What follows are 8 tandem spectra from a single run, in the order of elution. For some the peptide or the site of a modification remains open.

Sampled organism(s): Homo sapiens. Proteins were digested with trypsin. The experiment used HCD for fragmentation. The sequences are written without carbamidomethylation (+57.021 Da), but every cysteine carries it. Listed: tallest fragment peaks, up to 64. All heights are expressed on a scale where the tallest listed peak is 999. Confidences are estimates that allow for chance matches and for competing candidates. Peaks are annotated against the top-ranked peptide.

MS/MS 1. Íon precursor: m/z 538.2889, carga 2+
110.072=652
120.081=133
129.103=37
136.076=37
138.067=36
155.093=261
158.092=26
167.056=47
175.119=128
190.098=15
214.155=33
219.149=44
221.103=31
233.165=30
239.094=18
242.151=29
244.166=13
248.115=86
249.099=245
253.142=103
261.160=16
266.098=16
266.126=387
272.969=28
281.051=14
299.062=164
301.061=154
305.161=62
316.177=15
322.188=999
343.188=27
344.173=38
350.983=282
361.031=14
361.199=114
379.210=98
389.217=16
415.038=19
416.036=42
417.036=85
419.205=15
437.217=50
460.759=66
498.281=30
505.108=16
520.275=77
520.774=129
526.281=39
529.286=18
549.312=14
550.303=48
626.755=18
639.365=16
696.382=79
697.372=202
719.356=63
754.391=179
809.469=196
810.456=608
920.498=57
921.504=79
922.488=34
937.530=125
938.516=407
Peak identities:
175.12: y(1)
322.19: y(2)
437.22: y(3)
550.30: y(4)
697.37: y(5)
810.46: y(6)
938.52: y(7)
266.13: b(2)
379.21: b(3)
526.28: b(4)
639.37: b(5)
754.39: b(6)
158.09: y(1)-NH3
305.16: y(2)-NH3
419.21: y(3)-H2O
248.12: b(2)-H2O
249.10: b(2)-NH3
361.20: b(3)-H2O
529.29: prec-H2O^2
214.16: int. QL-CO
233.17: int. LF-CO
242.15: int. QL
261.16: int. LF
110.07: imm(H)
120.08: imm(F)
Ranked matches: {"HQLFIN[Deamidated]FR": "99%"}
Precursor mass error: +2.0 ppm | Backbone bonds with an ion: 7 of 7 | Residues whose order the peaks leave open: none

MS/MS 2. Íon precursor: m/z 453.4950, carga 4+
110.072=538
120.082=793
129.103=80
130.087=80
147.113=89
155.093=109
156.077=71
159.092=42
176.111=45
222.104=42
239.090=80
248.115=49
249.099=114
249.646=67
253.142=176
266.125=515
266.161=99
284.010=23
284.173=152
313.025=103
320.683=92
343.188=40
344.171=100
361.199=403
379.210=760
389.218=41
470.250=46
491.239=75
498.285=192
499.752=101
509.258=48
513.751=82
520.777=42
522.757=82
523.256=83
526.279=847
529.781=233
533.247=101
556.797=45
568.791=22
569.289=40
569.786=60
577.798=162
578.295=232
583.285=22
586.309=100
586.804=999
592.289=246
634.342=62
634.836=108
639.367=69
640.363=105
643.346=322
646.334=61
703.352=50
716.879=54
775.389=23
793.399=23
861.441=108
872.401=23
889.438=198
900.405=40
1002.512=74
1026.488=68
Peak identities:
147.11: y(1)
284.17: y(2)
470.25: y(3)
640.36: y(5)
320.68: y(5)^2
529.78: y(8)^2
586.80: y(9)^2
643.35: y(10)^2
716.88: y(11)^2
266.13: b(2)
379.21: b(3)
526.28: b(4)
639.37: b(5)
586.31: b(9)^2
129.10: y(1)-H2O
130.09: y(1)-NH3
266.16: y(2)-H2O
520.78: y(8)-H2O^2
578.30: y(9)-NH3^2
634.84: y(10)-NH3^2
248.12: b(2)-H2O
249.10: b(2)-NH3
361.20: b(3)-H2O
509.26: b(4)-NH3
577.80: b(9)-NH3^2
634.34: b(10)-NH3^2
498.29: a(4)
389.22: int. QLF
533.25: int. NFRD
110.07: imm(H)
120.08: imm(F)
159.09: imm(W)
Ranked matches: {"HQLFINFRDLGWHK": "99%"}
Precursor mass error: +4.5 ppm | Backbone bonds with an ion: 9 of 13 | Residues whose order the peaks leave open: H1-Q2, F7-D9, L10-G11

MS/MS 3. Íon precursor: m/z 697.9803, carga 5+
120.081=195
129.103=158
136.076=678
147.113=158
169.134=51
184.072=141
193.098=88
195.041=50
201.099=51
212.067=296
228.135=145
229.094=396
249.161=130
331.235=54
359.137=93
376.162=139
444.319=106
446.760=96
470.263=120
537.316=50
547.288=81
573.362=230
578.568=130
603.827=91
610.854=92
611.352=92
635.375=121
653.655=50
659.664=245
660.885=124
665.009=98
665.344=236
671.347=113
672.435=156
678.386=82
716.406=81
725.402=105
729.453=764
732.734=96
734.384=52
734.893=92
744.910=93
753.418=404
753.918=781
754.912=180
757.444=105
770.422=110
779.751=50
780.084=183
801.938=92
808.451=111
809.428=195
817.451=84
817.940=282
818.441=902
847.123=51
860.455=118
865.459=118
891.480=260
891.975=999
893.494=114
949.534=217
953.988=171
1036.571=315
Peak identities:
147.11: y(1)
331.24: y(3)
444.32: y(4)
573.36: y(5)
672.44: y(6)
729.45: y(7)
446.76: y(8)^2
949.53: y(9)
1036.57: y(10)
228.14: b(2)
547.29: b(8)^2
603.83: b(9)^2
734.38: b(11)^2
725.40: b(17)^3
779.75: b(18)^3
817.45: b(19)^3
865.46: b(21)^3
129.10: y(1)-H2O
120.08: imm(F)
136.08: imm(Y)
734.89: b(11)^2+i
Ranked matches: {"INYVFRHYIFNPRKEPVYLSGYGVELAIK": "99%"}
Precursor mass error: -0.2 ppm | Backbone bonds with an ion: 15 of 28 | Residues whose order the peaks leave open: I1-N2, Y3-Y8, F10-N11, P12-V17, A27-I28

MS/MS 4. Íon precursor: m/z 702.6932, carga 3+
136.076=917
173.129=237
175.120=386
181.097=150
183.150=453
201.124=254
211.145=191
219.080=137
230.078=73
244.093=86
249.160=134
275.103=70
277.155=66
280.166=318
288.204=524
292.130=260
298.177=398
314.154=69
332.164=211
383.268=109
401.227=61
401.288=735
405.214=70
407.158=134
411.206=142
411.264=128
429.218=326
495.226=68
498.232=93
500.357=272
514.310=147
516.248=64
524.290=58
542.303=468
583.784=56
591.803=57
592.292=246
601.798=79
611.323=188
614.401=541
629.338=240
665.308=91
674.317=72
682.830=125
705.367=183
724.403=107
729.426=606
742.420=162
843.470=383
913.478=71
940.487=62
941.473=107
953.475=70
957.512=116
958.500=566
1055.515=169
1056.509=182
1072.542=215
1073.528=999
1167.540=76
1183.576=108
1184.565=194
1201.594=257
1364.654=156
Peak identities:
175.12: y(1)
288.20: y(2)
401.29: y(3)
500.36: y(4)
614.40: y(5)
729.43: y(6)
843.47: y(7)
958.50: y(8)
1073.53: y(9)
1201.59: y(10)
1364.65: y(11)
682.83: y(11)^2
953.48: y(16)^2
201.12: b(2)
298.18: b(3)
411.26: b(4)
629.34: b(6)
742.42: b(7)
940.49: y(8)-H2O
941.47: y(8)-NH3
1055.52: y(9)-H2O
1056.51: y(9)-NH3
1183.58: y(10)-H2O
1184.57: y(10)-NH3
592.29: y(10)-H2O^2
674.32: y(11)-NH3^2
280.17: b(3)-H2O
611.32: b(6)-H2O
724.40: b(7)-H2O
173.13: a(2)
383.27: a(4)
183.15: int. PI-CO
211.15: int. PI
219.08: int. SM
230.08: int. N[Deamidated]N
244.09: int. QD
249.16: int. LY-CO
277.16: int. LY
292.13: int. YQ
314.15: int. ISM-H2O
332.16: int. ISM
405.21: int. LYQ
407.16: int. YQD
429.22: int. PISM
495.23: int. SMLY
542.30: int. PISML
705.37: int. PISMLY
136.08: imm(Y)
Ranked matches: {"LSPISMLYQDN[Deamidated]NDNVILR": "95%"}
Precursor mass error: +5.4 ppm | Backbone bonds with an ion: 15 of 17 | Residues whose order the peaks leave open: L1-S2, S5-M6

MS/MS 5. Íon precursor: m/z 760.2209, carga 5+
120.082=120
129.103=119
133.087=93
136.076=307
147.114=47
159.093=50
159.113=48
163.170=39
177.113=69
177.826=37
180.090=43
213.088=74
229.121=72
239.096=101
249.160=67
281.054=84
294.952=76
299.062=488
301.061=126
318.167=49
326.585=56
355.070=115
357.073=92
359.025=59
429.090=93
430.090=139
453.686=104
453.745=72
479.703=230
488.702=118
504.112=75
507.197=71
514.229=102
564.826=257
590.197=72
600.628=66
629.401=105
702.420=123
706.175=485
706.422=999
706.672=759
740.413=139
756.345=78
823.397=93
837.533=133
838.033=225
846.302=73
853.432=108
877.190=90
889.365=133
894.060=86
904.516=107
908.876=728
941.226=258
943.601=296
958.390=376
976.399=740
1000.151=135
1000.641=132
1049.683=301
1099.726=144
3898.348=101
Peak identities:
147.11: y(1)
837.53: y(14)^2
894.06: y(15)^2
943.60: y(16)^2
629.40: y(16)^3
1000.15: y(17)^2
1049.68: y(18)^2
908.88: y(24)^3
941.23: y(25)^3
889.37: b(8)
976.40: b(9)
488.70: b(9)^2
129.10: y(1)-H2O
756.35: b(7)-H2O
958.39: b(9)-H2O
479.70: b(9)-H2O^2
249.16: a(2)
120.08: imm(F)
136.08: imm(Y)
838.03: y(14)^2+i
Ranked matches: {"IYSHDGTDSPPDADEVVIVLNNFKSKIIKVKVQK": "90%"}
Precursor mass error: +7.1 ppm | Backbone bonds with an ion: 9 of 33 | Residues whose order the peaks leave open: I1-D8, P11-V16, N21-Q33

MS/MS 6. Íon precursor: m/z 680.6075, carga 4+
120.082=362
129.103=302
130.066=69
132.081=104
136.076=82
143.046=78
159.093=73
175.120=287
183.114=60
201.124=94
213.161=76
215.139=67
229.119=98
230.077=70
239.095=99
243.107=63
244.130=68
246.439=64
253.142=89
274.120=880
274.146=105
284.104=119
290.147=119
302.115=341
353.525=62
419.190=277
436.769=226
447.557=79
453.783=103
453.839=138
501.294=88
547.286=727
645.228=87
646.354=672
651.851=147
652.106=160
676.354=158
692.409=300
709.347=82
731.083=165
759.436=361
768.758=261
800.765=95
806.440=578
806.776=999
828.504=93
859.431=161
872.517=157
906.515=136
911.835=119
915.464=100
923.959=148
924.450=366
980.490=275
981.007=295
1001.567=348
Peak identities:
175.12: y(1)
290.15: y(2)
419.19: y(3)
547.29: y(4)
274.15: y(4)^2
646.35: y(5)
759.44: y(6)
872.52: y(7)
436.77: y(7)^2
1001.57: y(8)
806.44: y(20)^3
302.12: b(2)
645.23: b(5)
859.43: b(14)^2
923.96: b(15)^2
980.49: b(16)^2
284.10: b(2)-H2O
274.12: a(2)
213.16: int. LV
230.08: int. ND
120.08: imm(F)
159.09: imm(W)
806.78: y(20)^3+i
Ranked matches: {"DWNDNPRKNFGLFLEILVKEDR isolated at M+1": "90%"}
Backbone bonds with an ion: 10 of 21 | Residues whose order the peaks leave open: D1-W2, N3-N5, P6-L14

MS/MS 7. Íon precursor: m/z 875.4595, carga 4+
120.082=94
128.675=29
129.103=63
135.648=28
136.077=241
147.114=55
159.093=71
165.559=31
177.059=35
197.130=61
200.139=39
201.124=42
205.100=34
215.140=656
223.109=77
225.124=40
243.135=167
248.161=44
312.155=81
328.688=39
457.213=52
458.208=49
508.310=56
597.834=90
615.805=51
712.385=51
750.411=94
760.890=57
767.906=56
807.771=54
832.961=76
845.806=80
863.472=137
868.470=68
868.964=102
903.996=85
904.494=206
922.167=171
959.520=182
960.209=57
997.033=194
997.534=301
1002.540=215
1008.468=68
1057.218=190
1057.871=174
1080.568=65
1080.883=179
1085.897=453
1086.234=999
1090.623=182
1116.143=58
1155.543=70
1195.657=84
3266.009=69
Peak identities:
147.11: y(1)
248.16: y(2)
508.31: y(4)
597.83: y(11)^2
712.39: y(13)^2
832.96: y(15)^2
868.47: y(16)^2
904.00: y(17)^2
997.03: y(18)^2
959.52: y(26)^3
1002.54: y(27)^3
1085.90: y(29)^3
243.14: b(2)
129.10: y(1)-H2O
767.91: y(14)-NH3^2
1080.57: y(20)-NH3^2
225.12: b(2)-H2O
312.16: b(3)-H2O
215.14: a(2)
200.14: int. AK
201.12: int. IS
120.08: imm(F)
136.08: imm(Y)
159.09: imm(W)
868.96: y(16)^2+i
904.49: y(17)^2+i
997.53: y(18)^2+i
1086.23: y(29)^3+i
Ranked matches: {"EISYENTQISRAIWAALQTQTSNAAKNFITK isolated at M+1": "85%", "another sequence or form": "15%"}
Backbone bonds with an ion: 12 of 30 | Residues whose order the peaks leave open: E1-I2, S3-Y4, N6-I13, L17-Q18, T19-Q20, T21-N27, F28-I29

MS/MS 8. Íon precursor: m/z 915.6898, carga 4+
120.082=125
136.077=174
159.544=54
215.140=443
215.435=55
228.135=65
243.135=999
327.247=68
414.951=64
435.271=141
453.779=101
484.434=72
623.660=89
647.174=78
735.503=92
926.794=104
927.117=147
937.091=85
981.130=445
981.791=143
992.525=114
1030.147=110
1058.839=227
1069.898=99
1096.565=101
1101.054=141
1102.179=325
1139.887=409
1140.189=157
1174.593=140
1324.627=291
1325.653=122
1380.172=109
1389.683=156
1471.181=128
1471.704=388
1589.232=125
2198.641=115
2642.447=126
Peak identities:
435.27: y(3)
1101.05: y(18)^2
1174.59: y(19)^2
1471.18: y(24)^2
981.13: y(24)^3
1030.15: y(25)^3
1102.18: y(27)^3
1139.89: y(28)^3
243.14: b(2)
215.14: a(2)
120.08: imm(F)
136.08: imm(Y)
Ranked matches: {"IEIESFYEGEDFSETLTRAKFEELN[Deamidated]MDLFR": "35%", "IEIESFYEGEDFSETLTRAKFEELNMDLFR isolated at M+1": "25%", "another sequence or form": "40%"}
A deamidated peptide is hard to tell from a heavier isotope of the unmodified one.